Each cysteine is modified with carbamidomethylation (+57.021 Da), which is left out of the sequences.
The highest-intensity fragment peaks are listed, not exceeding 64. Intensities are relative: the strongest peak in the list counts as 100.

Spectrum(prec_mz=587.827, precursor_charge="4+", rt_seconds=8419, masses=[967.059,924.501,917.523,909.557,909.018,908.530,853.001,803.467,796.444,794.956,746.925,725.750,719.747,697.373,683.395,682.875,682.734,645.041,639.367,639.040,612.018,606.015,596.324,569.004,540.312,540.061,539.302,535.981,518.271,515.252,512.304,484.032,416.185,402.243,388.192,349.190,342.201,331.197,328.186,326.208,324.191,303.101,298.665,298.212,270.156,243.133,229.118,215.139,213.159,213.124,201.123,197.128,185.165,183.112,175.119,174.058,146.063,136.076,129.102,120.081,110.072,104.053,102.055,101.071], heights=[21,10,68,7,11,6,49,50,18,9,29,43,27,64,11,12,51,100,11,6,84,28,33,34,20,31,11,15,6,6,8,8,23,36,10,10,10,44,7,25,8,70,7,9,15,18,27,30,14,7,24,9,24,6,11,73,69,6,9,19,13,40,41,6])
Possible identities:
  [Acetyl]-MELVEVLKRGVQQVTGHGGLR: almost certain, 99%
Modifications: acetylation on the N-terminus
Chemical formula: C101H174N32O30S
Bonds covered: 15 of 20
Protein's organism: Mus musculus
Interpreted peaks: 101.071 imm(Q); 102.055 imm(E); 104.053 imm(M); 110.072 imm(H); 146.063 a1; 174.058 b1; 175.119 y1; 183.112 int(VT-18); 185.165 int(LV-28); 201.123 int(VT); 213.159 int(LV); 215.139 int(EL-28); 229.118 int(VE); 243.133 int(EL); 270.156 y5^2; 298.665 y6^2; 303.101 b2; 324.191 int(ELV-18); 328.186 int(VEV); 342.201 int(ELV); 349.190 y7^2; 388.192 a3; 402.243 y4; 416.185 b3; 484.032 y18^4; 512.304 y19^4; 515.252 b4; 518.271 y10-17^2; 535.981 y15^3; 539.302 y5; 569.004 y16^3; 596.324 y6; 612.018 y17^3; 645.041 y18^3; 682.734 y19^3; 682.875 y13^2; 697.373 y7; 725.750 y20^3; 746.925 y14^2; 794.956 y15-17^2; 796.444 y8; 803.467 y15^2; 853.001 y16^2; 909.018 y17-17^2; 917.523 y17^2; 924.501 y9; 967.059 y18^2

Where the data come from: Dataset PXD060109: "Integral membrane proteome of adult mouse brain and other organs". The sample comes from Mus musculus. Protease for the digest: trypsin.